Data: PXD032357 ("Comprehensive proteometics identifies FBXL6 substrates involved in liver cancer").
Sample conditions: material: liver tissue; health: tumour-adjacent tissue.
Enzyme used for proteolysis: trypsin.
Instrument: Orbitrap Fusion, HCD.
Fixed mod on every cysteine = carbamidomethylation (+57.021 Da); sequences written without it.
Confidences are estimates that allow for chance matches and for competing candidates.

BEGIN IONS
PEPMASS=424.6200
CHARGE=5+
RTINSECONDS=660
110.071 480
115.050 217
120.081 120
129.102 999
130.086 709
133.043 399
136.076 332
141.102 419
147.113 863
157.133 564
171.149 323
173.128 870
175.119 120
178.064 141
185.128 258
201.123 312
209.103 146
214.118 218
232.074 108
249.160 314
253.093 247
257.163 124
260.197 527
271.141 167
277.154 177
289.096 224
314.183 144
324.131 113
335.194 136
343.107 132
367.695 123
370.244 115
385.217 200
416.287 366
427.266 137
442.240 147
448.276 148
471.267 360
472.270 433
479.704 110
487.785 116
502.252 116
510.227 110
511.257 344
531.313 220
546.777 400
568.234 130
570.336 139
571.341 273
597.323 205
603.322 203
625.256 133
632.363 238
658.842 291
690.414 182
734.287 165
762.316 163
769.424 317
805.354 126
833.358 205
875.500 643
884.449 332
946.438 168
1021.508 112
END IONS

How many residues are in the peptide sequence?
18 amino acid residues.

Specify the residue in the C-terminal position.
The residue is lysine (K).

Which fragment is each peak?
129.102  y1-H2O
147.113  y1
130.086  y1-NH3
157.133  a2
260.197  y2
110.071  imm. H
546.777  y10++
133.043  imm. C(cam)
416.287  y4
511.257  y9++
884.449  y8
769.424  y7
185.128  b2
632.363  y6
531.313  y5
603.322  y11++
385.217  y7++
442.240  AK(gg)Q internal
427.266  b3
502.252  y9-H2O++
324.131  AHD internal
1021.508  y9

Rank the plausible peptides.
- LAK(gg)QACQLAHDHTDGVIK, firm, 99%

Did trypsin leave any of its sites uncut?
No site was missed.

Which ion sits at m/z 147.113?
m/z 147.113 is due to y1, that is, the last residue (K), charge 1+.